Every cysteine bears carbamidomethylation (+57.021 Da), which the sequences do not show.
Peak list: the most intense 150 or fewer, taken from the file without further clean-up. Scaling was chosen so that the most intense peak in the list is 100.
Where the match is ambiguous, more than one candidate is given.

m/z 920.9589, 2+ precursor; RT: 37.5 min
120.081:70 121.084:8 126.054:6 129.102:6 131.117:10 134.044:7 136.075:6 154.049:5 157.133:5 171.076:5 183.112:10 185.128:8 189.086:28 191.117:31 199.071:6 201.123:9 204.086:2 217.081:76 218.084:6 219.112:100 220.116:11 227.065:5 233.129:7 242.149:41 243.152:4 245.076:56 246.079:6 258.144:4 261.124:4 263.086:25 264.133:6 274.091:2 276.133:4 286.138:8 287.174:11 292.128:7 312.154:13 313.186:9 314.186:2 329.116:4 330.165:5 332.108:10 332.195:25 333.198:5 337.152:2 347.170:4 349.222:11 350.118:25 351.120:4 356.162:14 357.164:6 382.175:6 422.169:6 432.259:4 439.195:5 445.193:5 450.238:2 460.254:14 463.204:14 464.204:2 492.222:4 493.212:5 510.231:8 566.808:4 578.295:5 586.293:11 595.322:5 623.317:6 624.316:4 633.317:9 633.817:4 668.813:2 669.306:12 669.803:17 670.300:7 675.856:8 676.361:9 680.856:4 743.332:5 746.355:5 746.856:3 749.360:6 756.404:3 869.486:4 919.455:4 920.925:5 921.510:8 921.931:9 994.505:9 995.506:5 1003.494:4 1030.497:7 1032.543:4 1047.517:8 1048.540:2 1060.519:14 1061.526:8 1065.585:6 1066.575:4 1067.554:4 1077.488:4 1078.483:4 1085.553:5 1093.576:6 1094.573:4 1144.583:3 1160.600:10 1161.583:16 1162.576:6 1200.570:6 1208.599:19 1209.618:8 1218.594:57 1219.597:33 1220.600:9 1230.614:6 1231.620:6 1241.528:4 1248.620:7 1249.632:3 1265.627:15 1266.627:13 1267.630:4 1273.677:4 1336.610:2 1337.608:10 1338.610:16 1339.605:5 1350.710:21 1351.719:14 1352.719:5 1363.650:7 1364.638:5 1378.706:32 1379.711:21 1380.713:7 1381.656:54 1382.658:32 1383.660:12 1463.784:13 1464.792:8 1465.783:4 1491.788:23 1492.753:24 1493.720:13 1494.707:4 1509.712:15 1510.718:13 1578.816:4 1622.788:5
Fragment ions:
120.08 → imm. F
121.08 → imm. F+i
134.04 → y1
136.08 → imm. Y
157.13 → int AI-CO
183.11 → int LS-H2O
185.13 → int AI
189.09 → int SE-CO
191.12 → a2
199.07 → int SE-H2O
201.12 → int LS
217.08 → int SE
218.08 → int SE+i
219.11 → b2
220.12 → b2+i
242.15 → int IQ
243.15 → int IQ+i
245.08 → y2-H2O
246.08 → y2-H2O+i
263.09 → y2
264.13 → int QY-CO
286.14 → int DGI
292.13 → int QY
312.15 → int LSE-H2O
313.19 → int AIQ
314.19 → int AIQ+i
330.17 → int LSE
332.11 → y3-H2O
332.20 → b3
333.20 → b3+i
350.12 → y3
351.12 → y3+i
432.26 → a4
445.19 → y4-H2O
460.25 → b4
463.20 → y4
464.20 → y4+i
595.32 → a5
623.32 → b5
624.32 → b5+i
680.86 → b13-H2O^2
746.36 → y14-H2O^2
746.86 → y14-H2O^2+i
994.51 → b9
995.51 → b9+i
1003.49 → y9
1060.52 → y10
1061.53 → y10+i
1065.59 → a10
1093.58 → b10
1094.57 → b10+i
1200.57 → y12-H2O
1208.60 → b11
1218.59 → y12
1219.60 → y12+i
1220.60 → y12+2i
1265.63 → b12
1266.63 → b12+i
1267.63 → b12+2i
1350.71 → a13
1351.72 → a13+i
1352.72 → a13+2i
1363.65 → y13-H2O
1378.71 → b13
1379.71 → b13+i
1380.71 → b13+2i
1381.66 → y13
1382.66 → y13+i
1383.66 → y13+2i
1491.79 → b14
1509.71 → y14
1510.72 → y14+i
1578.82 → b15
1622.79 → y15
Possible identities:
1. FAIQYGTGRVDGILSED (0.99)
Formula: C81H125N21O28
Backbone bonds with an ion: 14 of 16
Species: Homo sapiens
Observed mass: 1839.903 Da
Residues whose order the peaks leave open: F1-A2, G6-T7

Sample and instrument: In terms of species, the sample is from Homo sapiens. The study characterises the normal human urinary proteome and endogenous peptidome as a reference for biomarker discovery. Urine from six healthy individuals was separated by ultrafiltration into a protein fraction and an endogenous peptide fraction, which were each fractionated and analysed by LC-MS/MS in duplicate injections. Urine ultrafiltration separating proteins (retentate, digested) from endogenous peptides (filtrate); each fractionated into pooled fractions (3-5, 6, 7-9); LC-MS/MS on Q Exactive, duplicate injections. Sample conditions: material: urine; clinical group: healthy; extract: protein fraction (ultrafiltration retentate, digested); fraction: fraction 3-5; method: LC-MS/MS, Q Exactive. Fragmentation type: HCD.